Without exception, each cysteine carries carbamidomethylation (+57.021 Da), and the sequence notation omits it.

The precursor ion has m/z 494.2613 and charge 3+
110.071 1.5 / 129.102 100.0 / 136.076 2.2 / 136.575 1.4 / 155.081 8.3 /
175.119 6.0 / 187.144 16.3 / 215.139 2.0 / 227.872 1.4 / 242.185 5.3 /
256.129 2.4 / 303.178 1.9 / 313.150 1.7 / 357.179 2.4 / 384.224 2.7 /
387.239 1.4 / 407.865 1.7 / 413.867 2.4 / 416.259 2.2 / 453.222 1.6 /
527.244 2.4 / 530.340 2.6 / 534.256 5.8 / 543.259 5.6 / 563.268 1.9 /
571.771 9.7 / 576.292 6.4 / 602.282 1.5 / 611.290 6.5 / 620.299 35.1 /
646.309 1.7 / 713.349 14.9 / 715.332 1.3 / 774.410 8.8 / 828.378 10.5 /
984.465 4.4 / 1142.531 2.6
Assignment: LKPGTGVDHCIQR (99%)
Mods: only the fixed ones; Elemental formula: C62H105N21O19S; Precursor error: +0.3 ppm; Backbone bonds with an ion: 10 of 12; Observed mass: 1479.762 Da
Ions assigned:
175.119: y1
303.178: y2
416.259: y3
576.292: y4
713.349: y5
357.179: y5^2
828.378: y6
984.465: y8
543.259: y9^2
1142.531: y10
571.771: y10^2
620.299: y11^2
413.867: y11^3
242.185: b2
534.256: y9-H2O^2
611.290: y11-H2O^2
155.081: int. PG
256.129: int. PGT
313.150: int. PGTG
384.224: int. KPGT
527.244: int. PGTGVD
110.071: immonium H

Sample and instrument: Recorded for this sample: organism: biofilm bacterial community (Sphingomonas, Caulobacter, Acidovorax); material: biofilm scraped from pool wall; setting: storage pool for radioactive materials in a nuclear facility. Proteolysis was carried out with trypsin. MS/MS acquired on Q Exactive HF.